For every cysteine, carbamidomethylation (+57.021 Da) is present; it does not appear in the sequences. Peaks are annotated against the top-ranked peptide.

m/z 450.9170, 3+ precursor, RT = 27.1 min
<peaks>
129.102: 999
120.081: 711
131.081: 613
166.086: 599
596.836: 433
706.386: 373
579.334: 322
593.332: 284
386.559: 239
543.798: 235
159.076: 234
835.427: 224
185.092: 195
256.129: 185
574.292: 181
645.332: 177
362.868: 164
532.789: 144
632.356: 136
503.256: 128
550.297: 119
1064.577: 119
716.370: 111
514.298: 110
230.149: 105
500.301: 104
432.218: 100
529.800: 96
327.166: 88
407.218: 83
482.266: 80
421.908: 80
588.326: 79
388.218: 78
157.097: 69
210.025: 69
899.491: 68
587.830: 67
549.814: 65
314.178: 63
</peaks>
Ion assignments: 166.086: y1 +F, 550.297: y4 +REV, 706.386: y6 +GV, 835.427: y7 +E, 482.266: y8 2+ +K, 1064.577: y9 +T, 532.789: y9 2+, 596.836: y10 2+ +K, 632.356: y11 2+ +A, 421.908: y11 3+, 159.076: b2 +SA, 388.218: b4 +KT, 543.798: b10 2+, 593.332: b11 2+ +V, 587.830: y10-H2O 2+, 588.326: y10-NH3 2+, 314.178: b6-H2O 2+, 131.081: a2, 129.102: internal GV-CO, 157.097: internal GV, 230.149: internal KT, 120.081: immonium F
Hits: {"SAKTKEGVREVF": "99%"}
Chemical formula: C59H99N17O19
Monoisotopic mass: 1349.7303 Da
Cleavages seen: 9 of 11
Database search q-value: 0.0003
Observed mass: 1349.729 Da
Order taken from the database: G7-V8, R9-E10

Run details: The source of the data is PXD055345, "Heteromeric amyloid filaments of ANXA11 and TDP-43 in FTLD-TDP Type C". Sample from Homo sapiens. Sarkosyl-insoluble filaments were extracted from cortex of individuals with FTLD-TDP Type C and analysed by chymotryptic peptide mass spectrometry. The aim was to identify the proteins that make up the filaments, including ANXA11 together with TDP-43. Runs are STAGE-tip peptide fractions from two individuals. Sample details: material: prefrontal cortex, sarkosyl-insoluble filament extract; clinical group: FTLD-TDP type C; extract: sarkosyl-insoluble, chymotrypsin digest; fraction: 1. Peptides were produced with chymotrypsin as the protease. Recorded with HCD fragmentation (instrument: Q Exactive Plus).